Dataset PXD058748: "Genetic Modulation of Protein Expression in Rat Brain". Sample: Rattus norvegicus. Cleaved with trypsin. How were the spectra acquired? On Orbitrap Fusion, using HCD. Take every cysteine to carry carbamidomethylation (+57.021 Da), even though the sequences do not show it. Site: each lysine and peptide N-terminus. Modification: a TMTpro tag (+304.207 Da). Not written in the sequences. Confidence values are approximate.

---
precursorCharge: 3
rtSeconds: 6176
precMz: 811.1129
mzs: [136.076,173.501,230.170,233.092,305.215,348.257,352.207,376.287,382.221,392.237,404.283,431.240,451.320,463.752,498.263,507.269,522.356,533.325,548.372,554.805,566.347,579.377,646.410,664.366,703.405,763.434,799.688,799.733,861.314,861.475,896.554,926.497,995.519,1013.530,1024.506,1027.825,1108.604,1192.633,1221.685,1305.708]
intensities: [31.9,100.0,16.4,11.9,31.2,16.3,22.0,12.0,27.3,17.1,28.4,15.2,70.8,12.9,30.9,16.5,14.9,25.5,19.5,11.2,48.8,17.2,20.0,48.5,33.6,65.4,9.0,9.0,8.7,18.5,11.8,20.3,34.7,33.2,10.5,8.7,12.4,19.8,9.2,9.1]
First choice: VEMVYSLLSMLGTHDK
Chance of being right: 99%
Could also be: none
Formula: C96[13C]14H181N21[15N]4O31S2; Precursor mass error: +0.9 ppm; Intensity explained: 60%; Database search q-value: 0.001; Neutral mass: 2430.317 Da; Residues the ladder does not order: S9-L11, G12-T13
Ions assigned: y1 at 451.32, y2 at 566.35, y3 at 703.41, y3^2 at 352.21, y5 at 861.48, y5^2 at 431.24, y8 at 1192.63, y9 at 1305.71, b1 at 404.28, b2 at 533.33, b3 at 664.37, b4 at 763.43, b5 at 926.50, b6 at 1013.53, b6-H2O at 995.52, b7-H2O at 1108.60, b8-H2O at 1221.69, a1 at 376.29, Y immonium at 136.08, whole tag at 305.22